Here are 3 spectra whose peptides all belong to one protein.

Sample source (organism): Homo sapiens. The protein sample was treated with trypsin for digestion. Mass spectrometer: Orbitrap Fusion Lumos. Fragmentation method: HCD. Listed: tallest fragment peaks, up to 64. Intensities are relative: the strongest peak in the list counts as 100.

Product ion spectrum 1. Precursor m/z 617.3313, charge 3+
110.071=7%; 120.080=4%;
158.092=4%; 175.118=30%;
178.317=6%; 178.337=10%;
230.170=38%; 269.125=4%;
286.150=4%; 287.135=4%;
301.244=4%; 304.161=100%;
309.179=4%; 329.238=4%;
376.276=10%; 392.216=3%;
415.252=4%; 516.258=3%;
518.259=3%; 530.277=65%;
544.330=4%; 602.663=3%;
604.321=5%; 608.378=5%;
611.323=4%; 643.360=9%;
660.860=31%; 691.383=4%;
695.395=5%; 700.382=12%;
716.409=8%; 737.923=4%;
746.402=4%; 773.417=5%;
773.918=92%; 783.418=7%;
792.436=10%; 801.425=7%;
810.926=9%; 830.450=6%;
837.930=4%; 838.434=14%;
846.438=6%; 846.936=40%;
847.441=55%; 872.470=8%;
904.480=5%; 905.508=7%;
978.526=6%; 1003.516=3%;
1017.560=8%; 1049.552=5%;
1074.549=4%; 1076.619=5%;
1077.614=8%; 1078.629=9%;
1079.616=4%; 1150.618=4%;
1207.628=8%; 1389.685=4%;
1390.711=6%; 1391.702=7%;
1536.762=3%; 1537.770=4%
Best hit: [+229.1629]-GGADIGTAMAK[+229.1629]DER
Conf.: 99%
Runners-up: nothing close
Peak labels: y1-NH3 158.092, y1 175.118, whole tag 230.170, y2-H2O 286.150, y2-NH3 287.135, y2 304.161, b3 415.252, b4 530.277, internal-AK[+229.1629]D 544.330, y9(2+) 604.321, parent-H2O(3+) 611.323, b5 643.360, y10(2+) 660.860, b6 700.382, b11(2+) 716.409, b12(2+) 773.918, b7-H2O 783.418, b7 801.425, y5-NH3 830.450, b13(2+) 838.434, b8 872.470, y6 978.526, b9 1003.516, y7 1049.552, b10 1074.549, y8 1150.618, y9 1207.628

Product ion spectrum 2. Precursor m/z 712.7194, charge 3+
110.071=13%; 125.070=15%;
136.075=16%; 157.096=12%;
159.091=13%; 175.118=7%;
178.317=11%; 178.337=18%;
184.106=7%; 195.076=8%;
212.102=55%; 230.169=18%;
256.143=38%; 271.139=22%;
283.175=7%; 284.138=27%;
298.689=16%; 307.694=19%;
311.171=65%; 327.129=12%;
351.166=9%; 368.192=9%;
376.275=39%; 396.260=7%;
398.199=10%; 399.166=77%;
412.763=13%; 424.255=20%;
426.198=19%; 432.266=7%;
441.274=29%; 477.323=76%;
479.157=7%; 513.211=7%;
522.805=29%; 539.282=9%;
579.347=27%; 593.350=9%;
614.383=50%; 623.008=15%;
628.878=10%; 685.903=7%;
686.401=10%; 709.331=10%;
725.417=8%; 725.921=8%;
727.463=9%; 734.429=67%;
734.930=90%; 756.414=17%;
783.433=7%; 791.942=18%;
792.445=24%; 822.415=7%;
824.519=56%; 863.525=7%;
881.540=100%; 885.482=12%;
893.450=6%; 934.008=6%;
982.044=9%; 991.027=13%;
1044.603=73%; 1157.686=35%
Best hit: VGNPWDPNVLYGPLHTK[+229.1629]
Conf.: 99%
Runners-up: nothing close
Peak labels: immonium H 110.071, immonium Y 136.075, b2 157.096, immonium W 159.091, internal-NP-CO 184.106, internal-NP 212.102, whole tag 230.169, internal-PW-CO 256.143, b3 271.139, internal-PW 284.138, y3-H2O(2+) 298.689, y3(2+) 307.694, internal-PNV 311.171, internal-DPN 327.129, b4-NH3 351.166, b4 368.192, y1 376.275, internal-PWD 399.166, y5(2+) 412.763, internal-PNVL 424.255, internal-DPNV 426.198, y6-H2O(2+) 432.266, y6(2+) 441.274, y2 477.323, internal-NPWD 513.211, y7(2+) 522.805, y8(2+) 579.347, y3 614.383, y9(2+) 628.878, y10(2+) 685.903, y10(2+) iso1 686.401, internal-PWDPNV 709.331, y11-H2O(2+) 725.417, y11-NH3(2+) 725.921, y4 727.463, y11(2+) 734.429, y11(2+) iso1 734.930, y12-NH3(2+) 783.433, y12(2+) 791.942, y12(2+) iso1 792.445, y5 824.519, y6-H2O 863.525, y6 881.540, y7 1044.603, y8 1157.686

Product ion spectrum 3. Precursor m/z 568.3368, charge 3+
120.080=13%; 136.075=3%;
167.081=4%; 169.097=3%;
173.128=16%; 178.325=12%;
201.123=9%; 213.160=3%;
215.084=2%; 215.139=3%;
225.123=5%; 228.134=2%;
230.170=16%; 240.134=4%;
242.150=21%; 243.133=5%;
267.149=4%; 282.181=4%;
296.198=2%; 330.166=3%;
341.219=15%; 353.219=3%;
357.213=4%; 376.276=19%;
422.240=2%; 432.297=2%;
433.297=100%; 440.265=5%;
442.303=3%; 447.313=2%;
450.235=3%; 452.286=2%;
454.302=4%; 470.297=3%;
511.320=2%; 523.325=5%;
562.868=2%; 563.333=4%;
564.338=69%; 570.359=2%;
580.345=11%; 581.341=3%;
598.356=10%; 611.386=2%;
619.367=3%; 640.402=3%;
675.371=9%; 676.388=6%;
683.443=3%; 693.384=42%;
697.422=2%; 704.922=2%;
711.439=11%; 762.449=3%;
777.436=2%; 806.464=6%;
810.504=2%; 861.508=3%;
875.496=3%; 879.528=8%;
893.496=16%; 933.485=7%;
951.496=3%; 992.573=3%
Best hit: IQVLGSLVSLEMGK[+229.1629]
Conf.: 99%
Runners-up: nothing close
Peak labels: internal-SL-CO 173.128, internal-SL 201.123, internal-VL 213.160, internal-LE-CO 215.139, b2-NH3 225.123, internal-QV 228.134, whole tag 230.170, b2 242.150, internal-LE 243.133, internal-SLE 330.166, b3 341.219, internal-VLGS 357.213, y1 376.276, y2 433.297, b4 454.302, b5 511.320, y3 564.338, a6 570.359, b6-H2O 580.345, b6 598.356, y4-H2O 675.371, a7 683.443, y4 693.384, b7 711.439, y5 806.464, b8 810.504, b9-H2O 879.528, y6 893.496, y7 992.573

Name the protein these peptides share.
Alpha-aminoadipic semialdehyde dehydrogenase (ALDH7A1, P49419).

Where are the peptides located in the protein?
IQVLGSLVSLEMGK (125-138), GGADIGTAMAKDER (253-266), VGNPWDPNVLYGPLHTK (359-375).

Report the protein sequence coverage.
Covered residues: 45/539 (8%).